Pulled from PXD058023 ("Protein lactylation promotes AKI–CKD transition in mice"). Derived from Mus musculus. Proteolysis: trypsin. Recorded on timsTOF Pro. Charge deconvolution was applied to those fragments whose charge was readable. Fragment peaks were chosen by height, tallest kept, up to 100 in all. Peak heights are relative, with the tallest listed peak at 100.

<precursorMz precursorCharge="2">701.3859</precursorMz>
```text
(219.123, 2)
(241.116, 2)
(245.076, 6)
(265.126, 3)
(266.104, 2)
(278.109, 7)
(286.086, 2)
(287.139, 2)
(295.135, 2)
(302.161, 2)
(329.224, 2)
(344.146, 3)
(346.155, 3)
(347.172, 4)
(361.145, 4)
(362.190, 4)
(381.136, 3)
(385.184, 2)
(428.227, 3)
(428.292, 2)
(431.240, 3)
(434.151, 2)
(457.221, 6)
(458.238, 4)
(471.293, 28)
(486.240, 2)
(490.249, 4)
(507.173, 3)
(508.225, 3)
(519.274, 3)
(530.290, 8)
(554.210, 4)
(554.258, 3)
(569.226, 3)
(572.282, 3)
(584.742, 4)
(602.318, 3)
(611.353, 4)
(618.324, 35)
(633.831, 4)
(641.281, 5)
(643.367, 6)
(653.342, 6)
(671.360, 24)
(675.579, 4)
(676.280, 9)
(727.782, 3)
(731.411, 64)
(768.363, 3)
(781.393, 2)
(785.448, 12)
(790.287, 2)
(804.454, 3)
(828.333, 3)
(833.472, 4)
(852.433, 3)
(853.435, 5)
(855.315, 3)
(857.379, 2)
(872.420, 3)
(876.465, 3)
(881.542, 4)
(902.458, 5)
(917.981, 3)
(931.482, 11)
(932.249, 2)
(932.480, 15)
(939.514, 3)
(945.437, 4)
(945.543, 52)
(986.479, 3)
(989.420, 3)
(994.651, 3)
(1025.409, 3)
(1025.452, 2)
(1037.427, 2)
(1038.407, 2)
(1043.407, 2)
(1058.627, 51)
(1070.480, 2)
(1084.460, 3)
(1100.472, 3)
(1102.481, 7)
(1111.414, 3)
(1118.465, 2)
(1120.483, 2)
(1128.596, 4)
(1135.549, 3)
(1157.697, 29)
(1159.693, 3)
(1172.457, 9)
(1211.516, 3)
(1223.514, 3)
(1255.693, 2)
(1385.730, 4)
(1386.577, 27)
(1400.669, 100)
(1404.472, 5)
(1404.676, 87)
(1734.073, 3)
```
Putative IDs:
1. DEVLK(hib)IM(ox)PVQK (very likely)
Modifications: hydroxyisobutyrylation on K5 and oxidation on M7
Mass error: -0.9 ppm
Cleavages seen: 6 of 10
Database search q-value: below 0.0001
Organism: Mus musculus
Residues whose order the peaks leave open: D1-E2, P8-K11
Explained peaks:
y4	471.293
y5	618.324
y6	731.411
y7	945.543
y8	1058.627
y9	1157.697
b2	245.076
b3	344.146
b5	671.360
b7	931.482
y7-CH4SO	881.542
b5-H2O	653.342
a5	643.367